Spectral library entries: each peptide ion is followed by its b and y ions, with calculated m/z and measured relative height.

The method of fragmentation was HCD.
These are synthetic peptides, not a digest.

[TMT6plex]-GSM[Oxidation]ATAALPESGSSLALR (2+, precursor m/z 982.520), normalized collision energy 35
175.119	38	y(1)
287.192	11	b(1)
288.203	4	y(2)
359.240	5	y(3)
374.224	19	b(2)
472.324	4	y(4)
521.259	7	b(3)
559.356	5	y(5)
592.296	6	b(4)
693.344	8	b(5)
703.410	9	y(7)
764.381	10	b(6)
790.442	29	y(8)
835.418	25	b(7)
948.502	29	b(8)
1016.537	100	y(10)
1129.621	23	y(11)
1174.598	5	b(10)
1200.658	31	y(12)
1271.695	43	y(13)
1372.743	27	y(14)
1443.780	24	y(15)

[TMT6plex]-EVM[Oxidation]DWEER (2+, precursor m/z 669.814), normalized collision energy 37
175.119	63	y(1)
304.162	78	y(2)
359.213	42	b(1)
433.204	3	y(3)
458.281	23	b(2)
605.317	4	b(3)
619.283	100	y(4)
720.344	21	b(4)
734.310	7	y(5)
881.346	1	y(6)
906.423	5	b(5)
980.414	2	y(7)
1035.465	4	b(6)
1164.508	2	b(7)

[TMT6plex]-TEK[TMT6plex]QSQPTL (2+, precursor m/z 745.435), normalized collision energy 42
132.102	3	y(1)
233.150	38	y(2)
330.202	31	y(3)
331.218	19	b(1)
460.260	30	b(2)
473.292	35	b(4)(2+)
516.808	63	b(5)(2+)
580.330	7	y(8)(2+)
580.837	100	b(6)(2+)
629.364	9	b(7)(2+)
679.888	15	b(8)(2+)
817.518	12	b(3)
945.577	16	b(4)
1032.609	15	b(5)
1159.652	5	y(8)
1160.668	20	b(6)

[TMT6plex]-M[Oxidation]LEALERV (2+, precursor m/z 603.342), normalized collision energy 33
118.086	9	y(1)
274.187	100	y(2)
377.206	33	b(1)
403.230	7	y(3)
415.243	2	y(7)(2+)
490.290	13	b(2)
516.314	9	y(4)
544.802	87	b(7)(2+)
587.351	78	y(5)
619.332	44	b(3)
690.369	39	b(4)
716.394	19	y(6)
803.453	29	b(5)
829.478	35	y(7)
932.496	21	b(6)

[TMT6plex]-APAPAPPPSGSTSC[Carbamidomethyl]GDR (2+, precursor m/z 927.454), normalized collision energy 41
175.119	29	y(1)
290.146	1	y(2)
301.207	100	b(1)
347.167	5	y(3)
398.260	25	b(2)
469.297	52	b(3)
507.198	5	y(4)
512.212	11	y(10)(2+)
560.738	40	y(11)(2+)
566.350	6	b(4)
594.230	6	y(5)
609.264	14	y(12)(2+)
637.387	31	b(5)
693.309	2	y(14)(2+)
695.278	4	y(6)
734.440	1	b(6)
782.310	3	y(7)
839.331	7	y(8)
926.363	9	y(9)
1023.416	23	y(10)
1120.469	22	y(11)
1217.521	33	y(12)
1288.559	5	y(13)
1385.611	15	y(14)
1456.649	3	y(15)
1553.701	13	y(16)